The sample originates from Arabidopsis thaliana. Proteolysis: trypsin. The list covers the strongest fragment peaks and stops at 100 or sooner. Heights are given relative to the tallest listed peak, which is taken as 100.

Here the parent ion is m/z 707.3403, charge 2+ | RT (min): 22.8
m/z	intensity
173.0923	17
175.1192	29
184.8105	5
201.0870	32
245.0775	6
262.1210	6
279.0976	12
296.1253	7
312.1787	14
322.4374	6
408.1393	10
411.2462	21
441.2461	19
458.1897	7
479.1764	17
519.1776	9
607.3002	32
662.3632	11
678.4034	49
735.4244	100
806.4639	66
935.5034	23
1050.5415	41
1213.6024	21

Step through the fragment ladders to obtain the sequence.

The 2+ precursor ion, m/z 707.3403, has neutral mass 1412.666 Da.

From a start of water plus a proton (19.018), the y ions read from the C-terminal end:
y1 175.1192: +156.1014 = R
y2 312.1787: +137.0595 = H
y3 411.2462: +99.0675 = V
y? 678.4034: +267.1572 = a gap, left open
y? 735.4244: +57.0210 = G
y? 806.4639: +71.0395 = A
y? 935.5034: +129.0395 = E
y? 1050.5415: +115.0381 = D
y? 1213.6024: +163.0609 = Y
Step from the last y ion to MH+: 200.07 = tentatively A + E, or C + P, order unknown

Here is the b series, read from the N-terminus and starting from a proton (1.007):
b2 201.0870: +200.0797 = tentatively A + E, or C + P, order unknown
b4 479.1764: +278.0894 = tentatively D + Y, or F + M, or M + M(+15.99), order unknown

These singly charged ions give only part of the sequence: <gap 200.0797>YDEAG<gap 267.1572>VHR.

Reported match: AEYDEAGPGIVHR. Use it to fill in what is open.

The gap of 200.0797 is AE, calculated 200.080.
The gap of 267.1572 is PGI, calculated 267.158.
Its calculated mass is 1412.668 Da, and the precursor gives 1412.666.

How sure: almost certain, 99%
Ions assigned: 173.0923 -> a2 | 175.1192 -> y1 | 201.0870 -> b2 | 245.0775 -> DE internal | 279.0976 -> YD internal | 312.1787 -> y2 | 408.1393 -> EYD internal | 411.2462 -> y3 | 479.1764 -> b4 | 607.3002 -> y11++ | 678.4034 -> y6 | 735.4244 -> y7 | 806.4639 -> y8 | 935.5034 -> y9 | 1050.5415 -> y10 | 1213.6024 -> y11